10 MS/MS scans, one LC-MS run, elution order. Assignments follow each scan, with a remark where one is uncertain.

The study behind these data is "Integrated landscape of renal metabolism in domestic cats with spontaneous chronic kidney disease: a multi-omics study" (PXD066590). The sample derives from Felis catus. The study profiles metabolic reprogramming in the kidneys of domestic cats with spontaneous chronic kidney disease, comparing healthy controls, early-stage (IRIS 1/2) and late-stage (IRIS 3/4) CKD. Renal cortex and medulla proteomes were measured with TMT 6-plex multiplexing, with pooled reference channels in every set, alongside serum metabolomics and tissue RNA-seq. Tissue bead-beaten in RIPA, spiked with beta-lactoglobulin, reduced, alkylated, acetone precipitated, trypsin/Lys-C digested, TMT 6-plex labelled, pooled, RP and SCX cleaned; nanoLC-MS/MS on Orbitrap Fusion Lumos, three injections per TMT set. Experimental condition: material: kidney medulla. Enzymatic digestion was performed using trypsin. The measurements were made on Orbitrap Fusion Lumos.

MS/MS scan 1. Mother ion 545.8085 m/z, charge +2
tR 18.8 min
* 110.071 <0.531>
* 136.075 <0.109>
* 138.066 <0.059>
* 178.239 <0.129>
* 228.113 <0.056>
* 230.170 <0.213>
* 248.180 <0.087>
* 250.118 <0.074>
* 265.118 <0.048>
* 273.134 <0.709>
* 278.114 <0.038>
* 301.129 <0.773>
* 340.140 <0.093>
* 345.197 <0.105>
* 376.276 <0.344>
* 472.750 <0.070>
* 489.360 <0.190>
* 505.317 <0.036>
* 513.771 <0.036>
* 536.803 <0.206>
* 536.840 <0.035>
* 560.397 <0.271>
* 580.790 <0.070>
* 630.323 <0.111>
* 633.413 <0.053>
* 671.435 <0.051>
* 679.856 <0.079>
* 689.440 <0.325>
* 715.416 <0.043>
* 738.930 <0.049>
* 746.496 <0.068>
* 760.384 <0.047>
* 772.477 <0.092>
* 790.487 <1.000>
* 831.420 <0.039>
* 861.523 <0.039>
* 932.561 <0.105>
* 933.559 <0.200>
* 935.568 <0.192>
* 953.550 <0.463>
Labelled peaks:
- y1 +K[+229.1629], 376.276
- y2 +I, 489.360
- y3 +A, 560.397
- y4 +E, 689.440
- y5 +T, 790.487
- y6 +Y, 953.550
- b2 +HY, 301.129
- y4-H2O, 671.435
- y5-H2O, 772.477
- a2, 273.134
- precursor-H2O(2+), 536.803
- internal YT, 265.118
- imm(H), 110.071
- imm(Y), 136.075
- cleaved tag, 230.170
Hits:
* HYTEAIK[+229.1629], near certain, 99%
Mass error: +0.3 ppm; Bonds covered: 6 of 6

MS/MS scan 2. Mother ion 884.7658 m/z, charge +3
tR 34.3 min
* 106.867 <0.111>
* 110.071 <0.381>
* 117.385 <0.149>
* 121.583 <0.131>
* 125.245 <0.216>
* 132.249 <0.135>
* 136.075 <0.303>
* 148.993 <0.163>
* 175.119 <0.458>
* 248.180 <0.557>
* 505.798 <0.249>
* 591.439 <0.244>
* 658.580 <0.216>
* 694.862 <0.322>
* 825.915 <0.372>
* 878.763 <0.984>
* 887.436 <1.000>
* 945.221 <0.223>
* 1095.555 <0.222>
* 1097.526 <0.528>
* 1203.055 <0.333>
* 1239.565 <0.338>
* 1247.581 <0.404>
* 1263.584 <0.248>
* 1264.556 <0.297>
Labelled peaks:
- y1 +R, 175.119
- y7, 887.436
- y10 +FN[+0.9840]D, 1264.556
- b8, 1095.555
- b10(2+) +HR, 694.862
- b12(2+) +FN[+0.9840], 825.915
- b17(2+), 1097.526
- b19(2+) +HF, 1239.565
- precursor-H2O(3+), 878.763
- imm(H), 110.071
Hits:
* [+229.1629]-EAHQSEIAHRFN[+0.9840]DLGEEHFR, toss-up, 55%

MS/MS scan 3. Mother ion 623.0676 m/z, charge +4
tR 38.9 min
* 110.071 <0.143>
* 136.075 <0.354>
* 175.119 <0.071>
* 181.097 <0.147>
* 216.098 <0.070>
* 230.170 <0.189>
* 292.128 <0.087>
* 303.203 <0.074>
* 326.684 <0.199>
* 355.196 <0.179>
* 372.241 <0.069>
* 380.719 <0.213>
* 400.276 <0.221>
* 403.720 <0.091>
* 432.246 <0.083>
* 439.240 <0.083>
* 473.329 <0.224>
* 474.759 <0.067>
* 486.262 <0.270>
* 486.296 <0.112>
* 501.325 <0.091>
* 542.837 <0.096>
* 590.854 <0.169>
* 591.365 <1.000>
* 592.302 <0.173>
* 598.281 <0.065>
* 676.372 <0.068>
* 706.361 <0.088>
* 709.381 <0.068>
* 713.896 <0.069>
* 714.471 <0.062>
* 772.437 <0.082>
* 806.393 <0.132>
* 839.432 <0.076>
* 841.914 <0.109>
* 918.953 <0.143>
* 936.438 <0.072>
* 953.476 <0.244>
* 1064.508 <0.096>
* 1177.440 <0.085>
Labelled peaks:
- y1 +R, 175.119
- y4 +GLR, 501.325
- y8(2+), 486.262
- y10(2+) +PD, 592.302
- y12(2+) +VE, 706.361
- y14(2+) +AE, 806.393
- y15(2+) +A, 841.914
- y17(2+) +GP, 918.953
- b2 +[+229.1629]-VA, 400.276
- b4(2+) +HD, 326.684
- b5 +G, 709.381
- b5(2+), 355.196
- b6(2+) +P, 403.720
- b7(2+) +A, 439.240
- b8(2+) +A, 474.759
- imm(H), 110.071
- cleaved tag, 230.170
Hits:
* [+229.1629]-VAHDGPAAEVEPDHAFDGLRR isolated at M+1, near certain, 99%
Bonds covered: 11 of 20

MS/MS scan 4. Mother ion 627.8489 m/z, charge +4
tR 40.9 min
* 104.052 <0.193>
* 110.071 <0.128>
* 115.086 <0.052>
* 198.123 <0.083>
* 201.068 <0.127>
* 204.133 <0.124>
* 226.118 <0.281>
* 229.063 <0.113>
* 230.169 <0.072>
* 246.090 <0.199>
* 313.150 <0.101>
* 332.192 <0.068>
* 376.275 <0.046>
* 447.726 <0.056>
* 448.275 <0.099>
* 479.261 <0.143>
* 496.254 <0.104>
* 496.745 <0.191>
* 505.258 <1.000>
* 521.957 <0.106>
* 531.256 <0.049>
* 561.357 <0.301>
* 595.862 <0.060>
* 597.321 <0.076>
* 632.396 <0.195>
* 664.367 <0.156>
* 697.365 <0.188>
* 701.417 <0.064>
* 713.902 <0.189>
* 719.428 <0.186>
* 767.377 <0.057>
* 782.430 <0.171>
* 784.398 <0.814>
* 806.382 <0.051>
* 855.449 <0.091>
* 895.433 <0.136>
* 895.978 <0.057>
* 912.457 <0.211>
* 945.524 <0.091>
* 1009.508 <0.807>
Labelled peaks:
- y10(2+), 664.367
- y11(2+) +V, 713.902
- y12(2+) +H, 782.430
- y12(3+), 521.957
- y14(3+) +PE, 597.321
- b2 +[+229.1629]-AF, 448.275
- b3 +L, 561.357
- b4 +A, 632.396
- b5 +S, 719.428
- b7 +PE, 945.524
- b5-H2O, 701.417
- imm(H), 110.071
- cleaved tag, 230.169
Hits:
* [+229.1629]-AFLASPEHVNRPINGN[+0.9840]GK[+229.1629]Q, toss-up, 60%
* [+229.1629]-AFLASPEHVNRPIN[+0.9840]GNGK[+229.1629]Q, long shot, 15%
* [+229.1629]-AFLASPEHVNRPINGNGK[+229.1629]Q[+0.9840], long shot, 10%

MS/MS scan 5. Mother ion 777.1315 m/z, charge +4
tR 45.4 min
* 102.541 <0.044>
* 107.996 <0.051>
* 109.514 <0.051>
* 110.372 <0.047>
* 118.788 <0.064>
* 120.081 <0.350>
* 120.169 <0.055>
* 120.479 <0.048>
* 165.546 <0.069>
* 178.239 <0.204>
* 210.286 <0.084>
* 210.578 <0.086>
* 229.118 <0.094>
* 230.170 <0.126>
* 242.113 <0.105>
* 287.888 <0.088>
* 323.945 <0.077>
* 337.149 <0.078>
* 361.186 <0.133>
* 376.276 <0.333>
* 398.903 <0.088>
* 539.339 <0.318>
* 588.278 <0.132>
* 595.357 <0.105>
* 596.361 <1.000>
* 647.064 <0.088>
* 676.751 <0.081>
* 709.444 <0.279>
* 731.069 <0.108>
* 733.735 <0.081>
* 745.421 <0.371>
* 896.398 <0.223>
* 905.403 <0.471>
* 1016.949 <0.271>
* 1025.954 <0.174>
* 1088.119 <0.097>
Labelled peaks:
- y1 +K[+229.1629], 376.276
- y2 +Y, 539.339
- y3 +G, 596.361
- y4 +I, 709.444
- b2 +ID, 229.118
- b19(2+), 905.403
- b22(2+) +PSG, 1025.954
- b19-H2O(2+), 896.398
- b22-H2O(2+), 1016.949
- internal PSG, 242.113
- imm(F), 120.081
- cleaved tag, 230.170
Hits:
* IDSDGGVSTNHTSHAASTAPSGFAGAIGYK[+229.1629], toss-up, 60%

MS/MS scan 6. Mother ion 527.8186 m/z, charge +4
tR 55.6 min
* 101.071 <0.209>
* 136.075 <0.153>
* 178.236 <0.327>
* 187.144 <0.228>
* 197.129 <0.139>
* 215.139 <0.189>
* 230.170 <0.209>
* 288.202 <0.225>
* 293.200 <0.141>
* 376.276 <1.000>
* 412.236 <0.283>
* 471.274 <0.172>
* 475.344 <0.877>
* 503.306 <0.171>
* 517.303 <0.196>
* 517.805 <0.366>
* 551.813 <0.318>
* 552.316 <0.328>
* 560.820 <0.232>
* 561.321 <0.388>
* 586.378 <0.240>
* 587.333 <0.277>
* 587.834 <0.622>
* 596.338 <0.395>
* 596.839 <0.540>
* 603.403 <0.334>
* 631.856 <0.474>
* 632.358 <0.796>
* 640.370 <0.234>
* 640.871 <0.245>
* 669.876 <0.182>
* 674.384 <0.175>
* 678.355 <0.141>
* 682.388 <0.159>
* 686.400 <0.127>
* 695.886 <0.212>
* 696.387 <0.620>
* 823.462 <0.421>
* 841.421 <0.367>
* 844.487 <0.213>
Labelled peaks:
- y1 +K[+229.1629], 376.276
- y2 +V, 475.344
- y3 +Q, 603.403
- b4, 686.400
- b5 +H, 823.462
- b5(2+), 412.236
- b7(2+) +PL, 517.303
- b8(2+) +S, 560.820
- b9(2+) +A, 596.338
- b10(2+) +A, 631.856
- b11(2+) +Q, 695.886
- y3-NH3, 586.378
- b8-H2O(2+), 551.813
- b9-H2O(2+), 587.333
- imm(Q), 101.071
- cleaved tag, 230.170
- b7(2+)+i, 517.805
- b8-H2O(2+)+i, 552.316
- b8(2+)+i, 561.321
- b9-H2O(2+)+i, 587.834
- b9(2+)+i, 596.839
- b10(2+)+i, 632.358
- b11(2+)+i, 696.387
Hits:
* [+229.1629]-LQQSHPLSAAQIQVK[+229.1629] isolated at M+2, near certain, 99%
Bonds covered: 10 of 14

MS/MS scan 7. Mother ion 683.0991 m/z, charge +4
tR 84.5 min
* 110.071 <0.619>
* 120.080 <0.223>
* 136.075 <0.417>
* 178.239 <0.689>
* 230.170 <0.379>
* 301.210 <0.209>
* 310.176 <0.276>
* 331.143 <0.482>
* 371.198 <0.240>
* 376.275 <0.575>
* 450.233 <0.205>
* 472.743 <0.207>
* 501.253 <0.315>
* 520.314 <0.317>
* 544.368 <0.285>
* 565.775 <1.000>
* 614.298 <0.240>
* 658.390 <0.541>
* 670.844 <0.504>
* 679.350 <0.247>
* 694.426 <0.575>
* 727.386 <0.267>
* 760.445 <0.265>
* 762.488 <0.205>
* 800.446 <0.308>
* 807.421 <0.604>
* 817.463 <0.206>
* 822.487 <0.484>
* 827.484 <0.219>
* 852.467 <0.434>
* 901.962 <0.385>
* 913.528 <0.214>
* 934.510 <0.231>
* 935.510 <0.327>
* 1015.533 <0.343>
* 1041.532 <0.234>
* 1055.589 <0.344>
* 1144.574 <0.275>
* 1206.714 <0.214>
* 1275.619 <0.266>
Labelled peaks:
- y5, 658.390
- y7 +GH, 852.467
- y8 +Y, 1015.533
- y9 +E, 1144.574
- y10 +M, 1275.619
- b1 +[+229.1629]-A, 301.210
- b5, 807.421
- b6(2+) +H, 472.743
- b7(2+) +G, 501.253
- b8(2+) +E, 565.775
- b9(2+) +P, 614.298
- b10(2+) +L, 670.844
- b11(2+) +L, 727.386
- imm(H), 110.071
- imm(Y), 136.075
- cleaved tag, 230.170
Hits:
* [+229.1629]-AYQSQHGEPLLMEYGHQELLR isolated at M+1, near certain, 99%
Bonds covered: 12 of 20

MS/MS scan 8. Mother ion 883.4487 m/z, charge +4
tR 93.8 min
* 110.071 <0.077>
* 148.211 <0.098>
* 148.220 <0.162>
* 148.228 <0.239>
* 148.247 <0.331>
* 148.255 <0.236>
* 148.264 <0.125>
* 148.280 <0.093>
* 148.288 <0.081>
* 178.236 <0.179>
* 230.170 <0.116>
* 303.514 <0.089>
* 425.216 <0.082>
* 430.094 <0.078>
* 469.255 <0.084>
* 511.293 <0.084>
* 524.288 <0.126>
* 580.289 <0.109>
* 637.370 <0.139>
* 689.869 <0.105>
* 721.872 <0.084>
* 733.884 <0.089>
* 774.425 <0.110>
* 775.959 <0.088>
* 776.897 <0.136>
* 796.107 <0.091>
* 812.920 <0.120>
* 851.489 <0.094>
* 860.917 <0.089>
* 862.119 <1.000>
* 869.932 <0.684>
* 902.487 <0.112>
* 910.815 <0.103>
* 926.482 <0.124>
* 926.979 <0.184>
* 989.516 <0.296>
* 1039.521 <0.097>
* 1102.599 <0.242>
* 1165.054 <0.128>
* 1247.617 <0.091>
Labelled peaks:
- y3 +SYR, 425.216
- y4 +V, 524.288
- y6 +HL, 774.425
- y7 +Q, 902.487
- y8 +S, 989.516
- y9 +I, 1102.599
- b4, 637.370
- b7(2+) +IRD, 511.293
- b10(2+) +EEV, 689.869
- b12(2+) +SS, 776.897
- b14(2+) +AD, 869.932
- b14(3+), 580.289
- b15(2+) +I, 926.482
- b20(2+), 1165.054
- b14-H2O(2+), 860.917
- imm(H), 110.071
- cleaved tag, 230.170
- b15(2+)+i, 926.979
Hits:
* [+229.1629]-GNHVIRDEEVSSADISSSSEVISQHLVSYR isolated at M+1, very likely, 90%
Bonds covered: 13 of 29

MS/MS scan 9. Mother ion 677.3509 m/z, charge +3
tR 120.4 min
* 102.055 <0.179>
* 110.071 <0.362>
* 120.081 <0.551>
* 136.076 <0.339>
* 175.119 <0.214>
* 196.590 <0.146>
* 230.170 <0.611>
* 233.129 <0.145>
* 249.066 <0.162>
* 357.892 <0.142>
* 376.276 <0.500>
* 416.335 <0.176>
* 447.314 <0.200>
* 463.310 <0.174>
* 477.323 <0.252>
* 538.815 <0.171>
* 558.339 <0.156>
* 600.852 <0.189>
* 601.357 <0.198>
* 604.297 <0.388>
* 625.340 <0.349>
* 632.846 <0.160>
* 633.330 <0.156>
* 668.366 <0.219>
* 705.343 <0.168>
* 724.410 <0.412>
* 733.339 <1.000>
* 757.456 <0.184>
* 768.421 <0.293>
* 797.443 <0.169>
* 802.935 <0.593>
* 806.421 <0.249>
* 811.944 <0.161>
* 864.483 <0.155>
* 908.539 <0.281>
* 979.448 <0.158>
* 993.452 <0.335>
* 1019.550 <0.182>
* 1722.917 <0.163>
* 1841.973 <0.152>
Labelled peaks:
- y1 +R, 175.119
- y5, 625.340
- y6 +V, 724.410
- y8 +AL, 908.539
- b3 +[+229.1629]-MQD, 604.297
- b4 +E, 733.339
- b6 +PY, 993.452
- y9-NH3, 1019.550
- a4, 705.343
- imm(E), 102.055
- imm(H), 110.071
- imm(Y), 136.076
- cleaved tag, 230.170
Hits:
* [+229.1629]-MQDEPYQALVAELHR isolated at M+1, near certain, 99%
Bonds covered: 7 of 14

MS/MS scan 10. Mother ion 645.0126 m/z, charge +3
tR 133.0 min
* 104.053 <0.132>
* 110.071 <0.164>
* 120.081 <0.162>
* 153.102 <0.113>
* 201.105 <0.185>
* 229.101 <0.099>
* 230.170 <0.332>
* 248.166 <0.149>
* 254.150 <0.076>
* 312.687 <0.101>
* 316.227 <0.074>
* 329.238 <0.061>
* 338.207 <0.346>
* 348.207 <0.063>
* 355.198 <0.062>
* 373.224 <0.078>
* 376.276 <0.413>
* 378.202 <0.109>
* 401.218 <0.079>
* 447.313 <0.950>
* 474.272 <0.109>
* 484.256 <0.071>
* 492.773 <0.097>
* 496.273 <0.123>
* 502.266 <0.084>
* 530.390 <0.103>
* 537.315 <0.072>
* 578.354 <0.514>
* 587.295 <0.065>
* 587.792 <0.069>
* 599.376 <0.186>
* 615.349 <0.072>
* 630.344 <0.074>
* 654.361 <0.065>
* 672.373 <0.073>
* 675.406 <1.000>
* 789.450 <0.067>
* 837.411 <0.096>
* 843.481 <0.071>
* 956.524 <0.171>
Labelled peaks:
- y1 +K[+229.1629], 376.276
- y2 +A, 447.313
- y3 +M, 578.354
- y4 +P, 675.406
- y4(2+), 338.207
- y5 +N, 789.450
- b4, 355.198
- b5 +F, 502.266
- b6 +I, 615.349
- b7 +G, 672.373
- b10 +LGN, 956.524
- b5-H2O, 484.256
- b7-H2O, 654.361
- a5, 474.272
- internal PM-CO, 201.105
- internal PM, 229.101
- internal PVG, 254.150
- internal PVGF, 401.218
- imm(M), 104.053
- imm(F), 120.081
- cleaved tag, 230.170
Hits:
* TPVGFIGLGNMGNPMAK[+229.1629], near certain, 99%
Mass error: -0.2 ppm; Bonds covered: 10 of 16